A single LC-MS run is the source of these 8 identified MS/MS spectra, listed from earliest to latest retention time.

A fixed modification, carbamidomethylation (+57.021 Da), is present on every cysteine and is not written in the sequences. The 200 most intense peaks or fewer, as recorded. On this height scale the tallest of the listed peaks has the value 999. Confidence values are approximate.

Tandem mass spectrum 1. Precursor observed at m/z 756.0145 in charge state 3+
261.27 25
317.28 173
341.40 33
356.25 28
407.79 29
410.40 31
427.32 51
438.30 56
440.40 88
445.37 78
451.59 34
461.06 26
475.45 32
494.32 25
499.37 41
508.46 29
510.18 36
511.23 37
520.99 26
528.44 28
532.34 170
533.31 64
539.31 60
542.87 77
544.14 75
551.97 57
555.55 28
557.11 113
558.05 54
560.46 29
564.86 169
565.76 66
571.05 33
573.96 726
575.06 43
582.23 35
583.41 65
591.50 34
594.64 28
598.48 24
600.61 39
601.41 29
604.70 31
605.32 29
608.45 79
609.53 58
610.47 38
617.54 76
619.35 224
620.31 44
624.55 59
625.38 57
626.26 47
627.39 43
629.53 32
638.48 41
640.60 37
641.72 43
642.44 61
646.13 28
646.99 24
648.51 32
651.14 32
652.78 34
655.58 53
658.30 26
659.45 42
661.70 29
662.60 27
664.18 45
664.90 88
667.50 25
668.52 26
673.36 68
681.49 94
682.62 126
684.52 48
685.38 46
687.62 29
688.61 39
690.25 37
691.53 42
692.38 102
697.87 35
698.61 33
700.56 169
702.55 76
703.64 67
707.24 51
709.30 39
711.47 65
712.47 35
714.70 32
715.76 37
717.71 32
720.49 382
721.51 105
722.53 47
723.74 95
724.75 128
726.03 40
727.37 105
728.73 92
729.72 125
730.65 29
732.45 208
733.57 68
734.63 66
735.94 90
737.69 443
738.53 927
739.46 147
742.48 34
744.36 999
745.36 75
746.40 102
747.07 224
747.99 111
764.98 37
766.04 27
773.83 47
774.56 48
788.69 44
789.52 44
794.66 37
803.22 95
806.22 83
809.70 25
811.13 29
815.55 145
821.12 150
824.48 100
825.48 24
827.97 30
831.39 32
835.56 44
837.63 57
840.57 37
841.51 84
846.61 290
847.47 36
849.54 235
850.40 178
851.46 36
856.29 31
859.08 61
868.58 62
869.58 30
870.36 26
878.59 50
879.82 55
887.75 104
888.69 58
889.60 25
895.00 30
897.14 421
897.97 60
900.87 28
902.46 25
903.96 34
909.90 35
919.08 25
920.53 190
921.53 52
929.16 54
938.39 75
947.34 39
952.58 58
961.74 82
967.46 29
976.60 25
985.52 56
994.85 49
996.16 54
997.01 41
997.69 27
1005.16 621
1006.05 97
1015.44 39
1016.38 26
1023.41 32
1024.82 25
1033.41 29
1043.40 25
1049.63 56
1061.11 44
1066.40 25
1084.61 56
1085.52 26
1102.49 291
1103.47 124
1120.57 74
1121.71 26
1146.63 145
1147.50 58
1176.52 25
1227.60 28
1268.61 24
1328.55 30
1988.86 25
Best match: EQSETSENKSPEAETSGTINK
Confidence: 99%
Interpreted peaks: y2 261.27, a3 317.28, y5 532.34, y5 iso1 533.31, y11-H2O++ or y16+++ 564.86, y11++ 573.96, y6 619.35, y6 iso1 620.31, y13++ 681.49, b13-H2O++ 700.56, y7 720.49, y7 iso1 721.51, y14++ 738.53, y15++ 803.22, b15-H2O++ 815.55, b15++ 824.48, y16++ 846.61, y8 849.54, y17++ 897.14, y9 920.53, y9 iso1 921.53, y18++ 961.74, y19++ 1005.16, b9-H2O 1015.44, b9-H2O iso1 1016.38, b9 1033.41, y10 1049.63, b10-H2O 1102.49, b10-H2O iso1 1103.47, b10 1120.57, b10 iso1 1121.71, y11 1146.63, y11 iso1 1147.50

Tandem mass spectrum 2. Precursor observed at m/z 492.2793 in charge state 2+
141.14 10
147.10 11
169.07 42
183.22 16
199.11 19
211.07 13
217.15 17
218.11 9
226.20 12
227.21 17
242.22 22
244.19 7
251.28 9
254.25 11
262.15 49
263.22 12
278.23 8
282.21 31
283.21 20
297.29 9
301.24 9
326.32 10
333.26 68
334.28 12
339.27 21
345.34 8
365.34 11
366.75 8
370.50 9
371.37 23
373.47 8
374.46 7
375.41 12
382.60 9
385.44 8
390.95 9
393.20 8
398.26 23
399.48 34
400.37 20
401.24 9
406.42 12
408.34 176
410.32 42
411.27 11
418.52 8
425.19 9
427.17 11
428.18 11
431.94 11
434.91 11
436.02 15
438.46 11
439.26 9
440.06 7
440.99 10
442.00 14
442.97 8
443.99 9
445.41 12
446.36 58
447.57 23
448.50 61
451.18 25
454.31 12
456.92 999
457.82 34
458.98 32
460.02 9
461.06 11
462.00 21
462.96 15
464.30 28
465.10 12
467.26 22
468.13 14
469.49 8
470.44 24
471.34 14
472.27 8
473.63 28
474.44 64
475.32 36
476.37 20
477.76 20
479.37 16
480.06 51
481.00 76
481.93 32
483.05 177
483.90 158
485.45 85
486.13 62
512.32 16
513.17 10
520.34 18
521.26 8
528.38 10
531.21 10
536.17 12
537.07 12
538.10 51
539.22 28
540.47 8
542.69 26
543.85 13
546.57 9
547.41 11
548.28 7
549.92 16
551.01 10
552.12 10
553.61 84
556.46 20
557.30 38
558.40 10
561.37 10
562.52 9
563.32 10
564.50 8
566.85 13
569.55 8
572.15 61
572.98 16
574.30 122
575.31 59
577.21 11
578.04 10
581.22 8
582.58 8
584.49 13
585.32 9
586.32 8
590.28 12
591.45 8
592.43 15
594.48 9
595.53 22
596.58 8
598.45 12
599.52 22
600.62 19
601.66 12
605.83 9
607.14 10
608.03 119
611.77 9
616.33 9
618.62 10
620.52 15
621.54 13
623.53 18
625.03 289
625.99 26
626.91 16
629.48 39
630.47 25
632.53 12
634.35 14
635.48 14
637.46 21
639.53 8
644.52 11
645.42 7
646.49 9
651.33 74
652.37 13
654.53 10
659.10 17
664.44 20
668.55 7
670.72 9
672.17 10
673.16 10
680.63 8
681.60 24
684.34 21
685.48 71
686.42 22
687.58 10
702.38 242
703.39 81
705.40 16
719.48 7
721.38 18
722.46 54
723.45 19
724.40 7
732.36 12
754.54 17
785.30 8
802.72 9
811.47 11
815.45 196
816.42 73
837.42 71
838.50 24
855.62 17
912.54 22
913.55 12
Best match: APIQQLADK
Confidence: 99%
Interpreted peaks: b2 169.07, y2 262.15, b3 282.21, y3 333.26, y7++ 408.34, b4 410.32, b4 iso1 411.27, y8++ 456.92, precursor-H2O++ 483.05, y5-NH3 557.30, y5-NH3 iso1 558.40, y5 574.30, y5 iso1 575.31, b6 651.33, b6 iso1 652.37, y6-H2O 684.34, y6 702.38, y6 iso1 703.39, b7 722.46, b7 iso1 723.45, y7 815.45, y7 iso1 816.42, b8 837.42, b8 iso1 838.50, y8 912.54, y8 iso1 913.55

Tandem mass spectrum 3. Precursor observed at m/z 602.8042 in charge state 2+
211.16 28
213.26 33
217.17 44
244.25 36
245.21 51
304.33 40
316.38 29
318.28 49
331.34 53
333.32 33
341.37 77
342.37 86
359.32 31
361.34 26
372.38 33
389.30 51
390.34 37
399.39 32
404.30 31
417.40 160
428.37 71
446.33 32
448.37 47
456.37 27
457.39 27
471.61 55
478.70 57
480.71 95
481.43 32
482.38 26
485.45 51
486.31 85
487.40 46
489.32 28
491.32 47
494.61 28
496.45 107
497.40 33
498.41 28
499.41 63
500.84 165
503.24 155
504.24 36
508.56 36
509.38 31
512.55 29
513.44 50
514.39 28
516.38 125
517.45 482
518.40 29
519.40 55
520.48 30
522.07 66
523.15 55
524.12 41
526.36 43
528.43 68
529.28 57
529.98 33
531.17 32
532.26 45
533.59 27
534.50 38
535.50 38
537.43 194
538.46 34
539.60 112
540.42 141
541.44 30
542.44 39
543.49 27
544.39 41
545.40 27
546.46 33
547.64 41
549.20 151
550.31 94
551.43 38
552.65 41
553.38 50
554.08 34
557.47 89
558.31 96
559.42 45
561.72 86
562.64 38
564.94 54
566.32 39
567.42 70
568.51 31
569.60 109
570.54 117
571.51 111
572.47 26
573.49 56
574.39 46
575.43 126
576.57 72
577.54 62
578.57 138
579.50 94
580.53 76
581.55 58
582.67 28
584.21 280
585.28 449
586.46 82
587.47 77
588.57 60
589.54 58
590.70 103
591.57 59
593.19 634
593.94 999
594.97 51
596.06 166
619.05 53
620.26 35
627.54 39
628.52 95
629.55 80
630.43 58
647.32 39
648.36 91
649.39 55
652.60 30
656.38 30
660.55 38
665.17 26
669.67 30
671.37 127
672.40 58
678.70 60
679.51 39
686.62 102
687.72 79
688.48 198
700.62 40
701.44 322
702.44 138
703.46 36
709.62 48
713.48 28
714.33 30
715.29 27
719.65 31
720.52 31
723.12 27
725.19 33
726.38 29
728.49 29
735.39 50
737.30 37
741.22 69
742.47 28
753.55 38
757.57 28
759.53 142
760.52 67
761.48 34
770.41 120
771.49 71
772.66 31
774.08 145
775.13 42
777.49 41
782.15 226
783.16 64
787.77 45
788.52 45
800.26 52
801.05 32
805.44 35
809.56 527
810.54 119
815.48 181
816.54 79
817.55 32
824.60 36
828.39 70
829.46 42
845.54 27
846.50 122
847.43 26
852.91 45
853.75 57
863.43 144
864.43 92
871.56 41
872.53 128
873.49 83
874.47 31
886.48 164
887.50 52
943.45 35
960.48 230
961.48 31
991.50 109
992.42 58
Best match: MLNSAIM[Oxidation]SPPK
Confidence: 99%
Interpreted peaks: y2 244.25, b2 245.21, b3-NH3 342.37, b3 359.32, b4 446.33, b5 517.45, b5 iso1 518.40, y10++ 537.43, y5-NH3 558.31, y5-NH3 iso1 559.42, y5 575.43, precursor-H2O++ 593.94, y6 688.48, y7 759.53, b7 777.49, y8 or b8-H2O 846.50, y9 960.48

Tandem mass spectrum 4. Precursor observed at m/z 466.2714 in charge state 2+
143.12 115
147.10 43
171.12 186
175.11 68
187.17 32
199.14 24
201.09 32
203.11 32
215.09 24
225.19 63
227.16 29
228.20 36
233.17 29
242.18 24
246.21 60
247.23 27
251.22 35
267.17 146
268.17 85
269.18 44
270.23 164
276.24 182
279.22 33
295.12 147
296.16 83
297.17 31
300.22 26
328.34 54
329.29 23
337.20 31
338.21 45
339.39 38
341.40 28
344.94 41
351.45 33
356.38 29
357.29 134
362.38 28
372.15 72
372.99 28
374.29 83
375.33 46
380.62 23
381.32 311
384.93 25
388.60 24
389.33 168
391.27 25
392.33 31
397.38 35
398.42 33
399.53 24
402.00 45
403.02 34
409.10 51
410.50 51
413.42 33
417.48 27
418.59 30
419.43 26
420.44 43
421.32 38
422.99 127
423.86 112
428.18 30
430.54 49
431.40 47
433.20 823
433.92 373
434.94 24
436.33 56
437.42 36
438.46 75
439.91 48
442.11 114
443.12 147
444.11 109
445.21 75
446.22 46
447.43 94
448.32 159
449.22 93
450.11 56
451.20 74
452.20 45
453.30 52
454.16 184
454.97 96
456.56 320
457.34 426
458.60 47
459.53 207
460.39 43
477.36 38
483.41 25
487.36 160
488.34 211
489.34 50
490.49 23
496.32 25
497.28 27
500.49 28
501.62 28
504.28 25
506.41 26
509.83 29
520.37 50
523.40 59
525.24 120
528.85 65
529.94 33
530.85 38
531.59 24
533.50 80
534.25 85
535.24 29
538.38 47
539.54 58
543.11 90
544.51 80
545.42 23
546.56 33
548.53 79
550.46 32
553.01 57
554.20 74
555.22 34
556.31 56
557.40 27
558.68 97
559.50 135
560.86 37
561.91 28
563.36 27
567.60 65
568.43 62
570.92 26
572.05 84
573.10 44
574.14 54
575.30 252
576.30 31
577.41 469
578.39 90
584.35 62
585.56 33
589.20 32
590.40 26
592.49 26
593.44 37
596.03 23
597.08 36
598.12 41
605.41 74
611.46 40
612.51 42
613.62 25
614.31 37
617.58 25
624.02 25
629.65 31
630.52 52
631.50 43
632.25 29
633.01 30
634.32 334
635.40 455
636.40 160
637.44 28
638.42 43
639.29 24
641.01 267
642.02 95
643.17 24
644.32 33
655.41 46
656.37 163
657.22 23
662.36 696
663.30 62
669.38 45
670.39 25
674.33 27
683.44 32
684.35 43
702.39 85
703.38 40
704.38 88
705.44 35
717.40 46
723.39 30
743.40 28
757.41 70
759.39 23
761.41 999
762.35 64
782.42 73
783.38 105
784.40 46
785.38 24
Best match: AVVSWLTR
Confidence: 99%
Interpreted peaks: a2 143.12, b2 171.12, y1 175.11, b3 270.23, y2 276.24, b4 357.29, y6++ 381.32, y3 389.33, precursor-H2O++ 457.34, b5-H2O 525.24, y4 575.30, y4 iso1 576.30, b6 656.37, b6 iso1 657.22, y5 662.36, y5 iso1 663.30, b7 757.41, y6 761.41, y6 iso1 762.35

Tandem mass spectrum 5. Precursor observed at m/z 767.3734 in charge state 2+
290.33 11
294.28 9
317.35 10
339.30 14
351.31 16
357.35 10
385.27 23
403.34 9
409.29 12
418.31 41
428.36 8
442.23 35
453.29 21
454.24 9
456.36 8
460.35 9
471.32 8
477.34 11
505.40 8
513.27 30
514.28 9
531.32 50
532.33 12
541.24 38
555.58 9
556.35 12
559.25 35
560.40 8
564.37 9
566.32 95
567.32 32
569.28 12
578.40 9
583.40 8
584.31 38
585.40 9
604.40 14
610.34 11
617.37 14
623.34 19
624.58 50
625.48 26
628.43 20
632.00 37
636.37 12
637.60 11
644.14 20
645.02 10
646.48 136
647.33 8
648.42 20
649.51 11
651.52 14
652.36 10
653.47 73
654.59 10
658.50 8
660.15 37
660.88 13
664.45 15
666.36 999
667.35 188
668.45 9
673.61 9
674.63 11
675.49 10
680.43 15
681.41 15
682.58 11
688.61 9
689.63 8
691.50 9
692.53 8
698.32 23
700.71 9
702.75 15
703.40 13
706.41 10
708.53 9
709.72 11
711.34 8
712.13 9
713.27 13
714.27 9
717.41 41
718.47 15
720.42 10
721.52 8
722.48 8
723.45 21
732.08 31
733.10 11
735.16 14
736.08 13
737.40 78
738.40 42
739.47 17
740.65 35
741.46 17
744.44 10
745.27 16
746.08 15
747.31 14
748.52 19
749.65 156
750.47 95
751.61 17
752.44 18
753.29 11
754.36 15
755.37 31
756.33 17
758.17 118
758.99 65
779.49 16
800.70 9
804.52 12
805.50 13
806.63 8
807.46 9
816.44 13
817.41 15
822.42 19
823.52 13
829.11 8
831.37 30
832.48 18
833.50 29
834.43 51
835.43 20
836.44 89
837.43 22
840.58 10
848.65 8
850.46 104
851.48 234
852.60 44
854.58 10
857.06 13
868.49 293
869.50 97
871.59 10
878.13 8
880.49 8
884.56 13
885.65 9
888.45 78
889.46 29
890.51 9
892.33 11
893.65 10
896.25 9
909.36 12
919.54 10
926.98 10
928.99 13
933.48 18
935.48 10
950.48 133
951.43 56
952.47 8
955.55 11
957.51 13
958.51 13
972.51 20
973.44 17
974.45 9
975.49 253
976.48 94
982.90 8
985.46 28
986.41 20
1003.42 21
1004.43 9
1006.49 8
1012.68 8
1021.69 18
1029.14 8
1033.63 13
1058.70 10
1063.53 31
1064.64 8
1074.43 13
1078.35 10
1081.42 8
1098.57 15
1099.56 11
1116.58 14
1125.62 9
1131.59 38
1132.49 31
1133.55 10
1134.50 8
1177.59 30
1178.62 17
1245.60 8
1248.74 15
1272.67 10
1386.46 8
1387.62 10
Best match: EVQNLNGIPCFDK
Confidence: 99%
Interpreted peaks: b4-H2O 453.29, b5-H2O 566.32, b5 584.31, b5 iso1 585.40, y11++ 653.47, y5 666.36, y5 iso1 667.35, b6 698.32, b7-H2O 737.40, b7 755.37, b7 iso1 756.33, precursor-H2O++ 758.17, y7 836.44, y7 iso1 837.43, b8-H2O 850.46, b8-NH3 851.48, b8-NH3 iso1 852.60, b8 868.49, b8 iso1 869.50, y8 950.48, y8 iso1 951.43, y9 1063.53, y9 iso1 1064.64, y10 1177.59, y10 iso1 1178.62

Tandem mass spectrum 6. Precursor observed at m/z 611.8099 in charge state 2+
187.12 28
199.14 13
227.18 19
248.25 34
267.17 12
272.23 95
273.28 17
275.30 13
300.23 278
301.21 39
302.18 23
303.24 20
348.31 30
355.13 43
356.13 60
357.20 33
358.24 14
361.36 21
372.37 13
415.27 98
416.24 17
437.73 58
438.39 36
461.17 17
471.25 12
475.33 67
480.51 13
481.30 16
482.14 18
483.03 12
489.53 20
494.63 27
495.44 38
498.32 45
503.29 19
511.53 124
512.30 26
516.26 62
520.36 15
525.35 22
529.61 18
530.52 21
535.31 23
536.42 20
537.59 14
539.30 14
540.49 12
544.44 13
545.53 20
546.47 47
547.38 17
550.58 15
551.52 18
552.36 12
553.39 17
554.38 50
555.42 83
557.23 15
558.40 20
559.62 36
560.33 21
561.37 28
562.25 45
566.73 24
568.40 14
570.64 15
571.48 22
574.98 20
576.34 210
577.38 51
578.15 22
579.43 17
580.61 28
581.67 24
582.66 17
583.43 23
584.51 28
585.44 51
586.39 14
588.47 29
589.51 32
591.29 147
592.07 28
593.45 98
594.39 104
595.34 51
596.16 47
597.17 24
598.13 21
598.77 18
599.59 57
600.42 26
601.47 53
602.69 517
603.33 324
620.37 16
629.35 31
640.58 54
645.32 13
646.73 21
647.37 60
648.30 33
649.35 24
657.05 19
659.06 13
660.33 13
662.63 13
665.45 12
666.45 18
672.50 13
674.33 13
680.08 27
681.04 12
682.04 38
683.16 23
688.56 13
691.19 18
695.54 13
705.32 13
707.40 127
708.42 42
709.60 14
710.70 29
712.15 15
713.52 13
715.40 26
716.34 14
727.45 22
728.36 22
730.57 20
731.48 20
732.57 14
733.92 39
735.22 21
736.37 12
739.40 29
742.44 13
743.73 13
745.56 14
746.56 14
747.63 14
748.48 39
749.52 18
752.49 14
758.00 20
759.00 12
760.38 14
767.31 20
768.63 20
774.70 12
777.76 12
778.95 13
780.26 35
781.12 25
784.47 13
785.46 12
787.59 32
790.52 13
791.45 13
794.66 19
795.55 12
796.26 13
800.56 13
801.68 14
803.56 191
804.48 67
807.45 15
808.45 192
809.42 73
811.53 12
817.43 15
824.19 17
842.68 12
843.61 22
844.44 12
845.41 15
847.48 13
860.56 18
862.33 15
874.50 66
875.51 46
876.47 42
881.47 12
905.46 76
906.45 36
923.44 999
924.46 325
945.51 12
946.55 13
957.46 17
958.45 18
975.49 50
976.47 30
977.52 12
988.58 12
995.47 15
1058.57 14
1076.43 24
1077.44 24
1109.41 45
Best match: LWDTMTNITK
Confidence: 99%
Interpreted peaks: y2 248.25, a2 272.23, b2 300.23, y3 361.36, b3 415.27, b3 iso1 416.24, y4 475.33, b4-H2O 498.32, b4 516.26, y9++ 555.42, y5 576.34, y5 iso1 577.38, precursor-H2O++ 602.69, b5-H2O 629.35, b5 647.37, b5 iso1 648.30, y6 707.40, y6 iso1 708.42, y7 808.45, y7 iso1 809.42, y8-H2O 905.46, y8 923.44, y8 iso1 924.46, b8 975.49, b8 iso1 976.47

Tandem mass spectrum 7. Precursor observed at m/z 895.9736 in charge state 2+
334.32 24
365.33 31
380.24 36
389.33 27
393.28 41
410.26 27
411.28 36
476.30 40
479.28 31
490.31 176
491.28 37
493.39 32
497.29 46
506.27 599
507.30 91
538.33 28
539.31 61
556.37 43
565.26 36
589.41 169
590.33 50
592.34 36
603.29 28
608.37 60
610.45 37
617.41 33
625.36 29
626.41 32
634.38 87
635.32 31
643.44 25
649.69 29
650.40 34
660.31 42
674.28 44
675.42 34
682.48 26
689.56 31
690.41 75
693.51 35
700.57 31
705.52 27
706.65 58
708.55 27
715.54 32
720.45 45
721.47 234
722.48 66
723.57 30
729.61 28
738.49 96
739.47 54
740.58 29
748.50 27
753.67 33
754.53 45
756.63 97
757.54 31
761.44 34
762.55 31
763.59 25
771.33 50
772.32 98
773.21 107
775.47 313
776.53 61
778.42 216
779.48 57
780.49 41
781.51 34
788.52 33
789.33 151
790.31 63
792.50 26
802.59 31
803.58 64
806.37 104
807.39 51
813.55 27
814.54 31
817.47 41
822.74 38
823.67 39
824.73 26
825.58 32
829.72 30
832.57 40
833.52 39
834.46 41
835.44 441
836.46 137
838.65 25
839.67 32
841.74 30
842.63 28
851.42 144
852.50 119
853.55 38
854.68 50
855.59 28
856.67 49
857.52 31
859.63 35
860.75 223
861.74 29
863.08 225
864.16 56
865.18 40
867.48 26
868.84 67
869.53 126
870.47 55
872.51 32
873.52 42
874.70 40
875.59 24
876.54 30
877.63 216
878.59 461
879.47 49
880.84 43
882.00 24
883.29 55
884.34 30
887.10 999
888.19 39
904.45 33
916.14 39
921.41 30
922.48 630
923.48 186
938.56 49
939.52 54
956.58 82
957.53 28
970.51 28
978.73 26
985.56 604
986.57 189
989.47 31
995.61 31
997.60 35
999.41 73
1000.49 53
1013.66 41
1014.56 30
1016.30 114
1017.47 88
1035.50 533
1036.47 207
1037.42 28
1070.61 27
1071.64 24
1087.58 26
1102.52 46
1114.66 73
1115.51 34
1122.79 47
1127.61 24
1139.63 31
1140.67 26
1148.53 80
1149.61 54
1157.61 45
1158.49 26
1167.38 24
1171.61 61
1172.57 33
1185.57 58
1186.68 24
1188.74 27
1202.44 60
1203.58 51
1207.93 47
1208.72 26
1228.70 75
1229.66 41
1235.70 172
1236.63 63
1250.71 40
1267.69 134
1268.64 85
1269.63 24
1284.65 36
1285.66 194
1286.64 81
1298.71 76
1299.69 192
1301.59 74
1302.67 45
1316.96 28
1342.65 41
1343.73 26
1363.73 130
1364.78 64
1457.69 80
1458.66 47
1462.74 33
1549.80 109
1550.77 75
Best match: QISVQSILSGGSQPFSR
Confidence: 99%
Interpreted peaks: b4-H2O 410.26, b4-NH3 411.28, y4 506.27, y4 iso1 507.30, b5-H2O 538.33, b5-NH3 539.31, b5 556.37, b6-H2O 625.36, b6-NH3 626.41, y5 634.38, y5 iso1 635.32, b6 643.44, y6 721.47, y6 iso1 722.48, b7-H2O 738.49, y15++ 775.47, y7 778.42, y7 iso1 779.48, y8-H2O 817.47, y8 835.44, y8 iso1 836.46, b8 869.53, b8 iso1 870.47, precursor-H2O++ 887.10, y9-H2O 904.45, y9 922.48, y9 iso1 923.48, b9-H2O 938.56, b9-NH3 939.52, b9 956.58, b9 iso1 957.53, a10 985.56, b10-H2O 995.61, b10 1013.66, b10 iso1 1014.56, y10 1035.50, y10 iso1 1036.47, b11 1070.61, b12-H2O 1139.63, b12 1157.61, b12 iso1 1158.49, y12 1235.70, y12 iso1 1236.63, b13-H2O 1267.69, b13 1285.66, b13 iso1 1286.64, y13 1363.73, y15 1549.80, y15 iso1 1550.77

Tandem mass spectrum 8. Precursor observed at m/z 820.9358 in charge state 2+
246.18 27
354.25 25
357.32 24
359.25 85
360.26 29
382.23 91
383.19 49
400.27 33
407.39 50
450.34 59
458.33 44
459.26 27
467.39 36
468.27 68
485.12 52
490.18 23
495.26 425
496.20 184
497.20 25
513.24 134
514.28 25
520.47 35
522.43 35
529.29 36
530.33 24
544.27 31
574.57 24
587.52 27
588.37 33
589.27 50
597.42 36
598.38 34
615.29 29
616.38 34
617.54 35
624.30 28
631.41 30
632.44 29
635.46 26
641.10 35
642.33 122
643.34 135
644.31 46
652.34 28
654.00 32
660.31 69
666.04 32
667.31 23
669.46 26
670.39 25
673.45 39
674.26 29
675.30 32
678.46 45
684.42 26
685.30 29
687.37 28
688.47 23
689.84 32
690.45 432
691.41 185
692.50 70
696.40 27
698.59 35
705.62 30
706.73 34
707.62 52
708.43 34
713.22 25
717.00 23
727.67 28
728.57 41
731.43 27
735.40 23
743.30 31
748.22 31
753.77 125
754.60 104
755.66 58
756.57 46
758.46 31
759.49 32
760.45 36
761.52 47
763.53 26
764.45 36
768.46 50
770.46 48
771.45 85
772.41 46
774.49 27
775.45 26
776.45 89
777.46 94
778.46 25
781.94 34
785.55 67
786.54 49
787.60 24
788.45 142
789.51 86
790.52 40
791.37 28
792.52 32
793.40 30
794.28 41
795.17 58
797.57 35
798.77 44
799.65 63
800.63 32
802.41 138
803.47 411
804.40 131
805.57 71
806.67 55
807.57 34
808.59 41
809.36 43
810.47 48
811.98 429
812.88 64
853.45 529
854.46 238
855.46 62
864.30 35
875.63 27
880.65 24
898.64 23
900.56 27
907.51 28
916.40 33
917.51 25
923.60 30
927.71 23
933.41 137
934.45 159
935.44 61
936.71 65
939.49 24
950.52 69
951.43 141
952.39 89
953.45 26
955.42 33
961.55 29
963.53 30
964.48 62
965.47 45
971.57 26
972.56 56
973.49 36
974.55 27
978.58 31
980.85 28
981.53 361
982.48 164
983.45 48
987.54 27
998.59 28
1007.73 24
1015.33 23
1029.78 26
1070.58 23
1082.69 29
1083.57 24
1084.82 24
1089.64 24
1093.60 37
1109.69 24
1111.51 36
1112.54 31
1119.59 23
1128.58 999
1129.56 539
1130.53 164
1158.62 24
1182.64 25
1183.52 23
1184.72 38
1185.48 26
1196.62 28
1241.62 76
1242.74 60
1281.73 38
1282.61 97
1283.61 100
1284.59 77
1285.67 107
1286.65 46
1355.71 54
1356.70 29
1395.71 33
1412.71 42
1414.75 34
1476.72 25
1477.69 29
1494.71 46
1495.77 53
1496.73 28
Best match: EGVNIFQYPAYLVK
Confidence: 99%
Interpreted peaks: y2 246.18, y3 359.25, y3 iso1 360.26, b4-H2O 382.23, b5-H2O 495.26, b5 513.24, b5 iso1 514.28, b6-H2O 642.33, b6-NH3 643.34, b6-NH3 iso1 644.31, b6 660.31, y6 690.45, y6 iso1 691.41, b7 788.45, b7 iso1 789.51, precursor-H2O++ 811.98, y7 853.45, y7 iso1 854.46, b8-H2O 933.41, b8-NH3 934.45, b8-NH3 iso1 935.44, b8 951.43, b8 iso1 952.39, y8 981.53, y8 iso1 982.48, b10 1119.59, y9 1128.58, y9 iso1 1129.56, y10 1241.62, y10 iso1 1242.74, b11 1282.61, y11 1355.71, y11 iso1 1356.70, b12 1395.71, b13-H2O 1476.72, b13-NH3 1477.69, b13 1494.71, b13 iso1 1495.77

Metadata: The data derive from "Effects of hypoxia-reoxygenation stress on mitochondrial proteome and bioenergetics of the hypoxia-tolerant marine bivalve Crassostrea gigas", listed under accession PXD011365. Taxon: Magallana gigas. Conditions of this sample: material: gill mitochondria; extract: phosphoprotein-enriched mitochondrial proteins. Protein digestion was performed with trypsin. Fragmented using CID. Low-resolution MS/MS; allow 0.5 m/z on fragment masses.